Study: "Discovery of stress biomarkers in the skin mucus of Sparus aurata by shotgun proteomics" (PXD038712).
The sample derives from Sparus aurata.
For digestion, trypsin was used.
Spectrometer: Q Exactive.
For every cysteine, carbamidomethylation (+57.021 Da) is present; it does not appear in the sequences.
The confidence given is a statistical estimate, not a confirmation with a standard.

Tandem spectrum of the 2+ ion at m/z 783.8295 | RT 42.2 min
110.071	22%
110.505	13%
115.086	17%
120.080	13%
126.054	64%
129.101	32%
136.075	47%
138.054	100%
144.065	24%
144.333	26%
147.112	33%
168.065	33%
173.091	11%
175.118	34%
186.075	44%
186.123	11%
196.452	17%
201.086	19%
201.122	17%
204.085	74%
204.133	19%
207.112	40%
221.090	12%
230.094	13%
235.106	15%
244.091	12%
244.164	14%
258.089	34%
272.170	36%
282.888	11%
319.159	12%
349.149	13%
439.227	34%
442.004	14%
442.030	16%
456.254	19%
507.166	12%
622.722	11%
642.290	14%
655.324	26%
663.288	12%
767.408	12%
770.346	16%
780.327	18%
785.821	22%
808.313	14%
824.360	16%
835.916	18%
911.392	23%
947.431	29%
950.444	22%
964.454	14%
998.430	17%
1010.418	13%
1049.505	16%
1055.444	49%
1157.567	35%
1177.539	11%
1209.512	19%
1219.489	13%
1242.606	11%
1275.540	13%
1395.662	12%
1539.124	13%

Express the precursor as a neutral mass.
Computed: 1565.644 Da. Method: (m/z − 1.00728) × 2.

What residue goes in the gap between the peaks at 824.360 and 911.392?
The peaks are 87.032 apart, matching serine (S) with residue mass 87.032.

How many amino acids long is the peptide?
16 residues long.

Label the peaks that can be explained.
175.118 [y1 +R], 824.360 [y8], 911.392 [y9 +S], 998.430 [y10 +S], 1055.444 [y11 +G], 1275.540 [y13 +GY], 235.106 [b2 +SF], 349.149 [b4 +GG], 207.112 [a2], 120.080 [F immonium], 136.075 [Y immonium]

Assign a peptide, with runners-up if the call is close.
SFGGYGSSSNNGGYGR
Estimated probability: 0.99
Alternatives: -

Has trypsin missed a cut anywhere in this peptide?
No site was missed.